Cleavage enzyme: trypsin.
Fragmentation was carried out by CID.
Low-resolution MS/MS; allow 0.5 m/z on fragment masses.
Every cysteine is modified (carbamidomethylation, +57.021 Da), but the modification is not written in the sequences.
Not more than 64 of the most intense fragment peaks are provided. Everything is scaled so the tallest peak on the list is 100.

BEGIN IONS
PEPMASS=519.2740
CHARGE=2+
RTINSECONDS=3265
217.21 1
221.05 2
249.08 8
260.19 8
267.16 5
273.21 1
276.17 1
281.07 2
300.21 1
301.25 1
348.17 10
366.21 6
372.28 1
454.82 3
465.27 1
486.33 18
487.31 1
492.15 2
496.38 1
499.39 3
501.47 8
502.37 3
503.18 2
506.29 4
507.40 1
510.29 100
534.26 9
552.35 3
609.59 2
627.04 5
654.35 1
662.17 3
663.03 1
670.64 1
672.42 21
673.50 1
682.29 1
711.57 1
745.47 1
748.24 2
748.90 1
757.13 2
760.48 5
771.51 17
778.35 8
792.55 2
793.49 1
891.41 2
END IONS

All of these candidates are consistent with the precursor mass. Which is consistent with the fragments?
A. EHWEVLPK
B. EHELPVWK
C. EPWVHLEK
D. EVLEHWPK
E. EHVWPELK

Answer: E (EHVWPELK). Matched b and y ion counts: 4 for A, 4 for B, 3 for C, 2 for D and 11 for E.

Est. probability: 0.99
Ions assigned: 510.29 = parent-18^2, 672.42 = y_5, 486.33 = y_4, 771.51 = y_6, 348.17 = b_3-18, 534.26 = b_4-18, 249.08 = b_2-18, 260.19 = y_2, 778.35 = b_6, 366.21 = b_3, 760.48 = b_6-18, 267.16 = b_2, 454.82 = y_7^2, 552.35 = b_4, 487.31 = y_4 M+1, 673.50 = y_5 M+1